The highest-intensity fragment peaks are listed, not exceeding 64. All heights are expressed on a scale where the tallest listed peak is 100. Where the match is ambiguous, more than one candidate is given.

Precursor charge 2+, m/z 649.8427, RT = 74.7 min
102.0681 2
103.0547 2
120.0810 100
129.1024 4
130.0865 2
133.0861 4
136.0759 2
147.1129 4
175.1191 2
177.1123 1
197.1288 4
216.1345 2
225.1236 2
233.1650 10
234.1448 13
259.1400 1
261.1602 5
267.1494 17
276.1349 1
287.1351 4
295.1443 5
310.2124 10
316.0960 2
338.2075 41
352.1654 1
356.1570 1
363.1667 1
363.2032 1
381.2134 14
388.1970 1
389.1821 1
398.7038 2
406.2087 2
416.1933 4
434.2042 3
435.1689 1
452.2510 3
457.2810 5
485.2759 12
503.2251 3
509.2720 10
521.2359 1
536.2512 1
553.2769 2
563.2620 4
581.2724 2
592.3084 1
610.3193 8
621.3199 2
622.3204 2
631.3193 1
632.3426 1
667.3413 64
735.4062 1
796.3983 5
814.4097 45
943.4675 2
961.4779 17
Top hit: [Gln->pyro-Glu]-QIIFFGTGAFSK, 0.99
Molecular formula: C64H91N13O16
Calculated monoisotopic mass: 1297.6707 Da
Error: +0.1 ppm
Neutral mass: 1297.671 Da
Residues whose order the peaks leave open: Q1-I2
Peak assignments: imm F = 120.08, y1-H2O = 129.10, y1-NH3 = 130.09, y1 = 147.11, a2 = 197.13, y2-H2O = 216.13, b2 = 225.12, int(IF-CO) = 233.17, y2 = 234.14, int(IF) = 261.16, int(FF-CO) = 267.15, int(GAF) = 276.13, int(GTGA) = 287.14, int(FF) = 295.14, a3 = 310.21, b3 = 338.21, int(FFG) = 352.17, int(FGTG) = 363.17, y3-H2O = 363.20, y3 = 381.21, y8-H2O++ = 398.70, y4 = 452.25, a4 = 457.28, b4 = 485.28, y5 = 509.27, y6-H2O = 592.31, y6 = 610.32, b5 = 632.34, y7 = 667.34, y8-H2O = 796.40, y8 = 814.41, y9-H2O = 943.47, y9 = 961.48

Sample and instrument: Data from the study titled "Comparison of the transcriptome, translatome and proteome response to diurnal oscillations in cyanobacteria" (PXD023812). Sample organism: Synechocystis sp. PCC 6803 substr. GT-I. Experimental condition: strain: PCC 6803 substrain GT-I; material: cells; medium: BG-11; setting: turbidostat photobioreactor, artificial day-night light regime, 7% CO2. The digest was prepared with trypsin. Instrument: Q Exactive HF (fragmentation by HCD).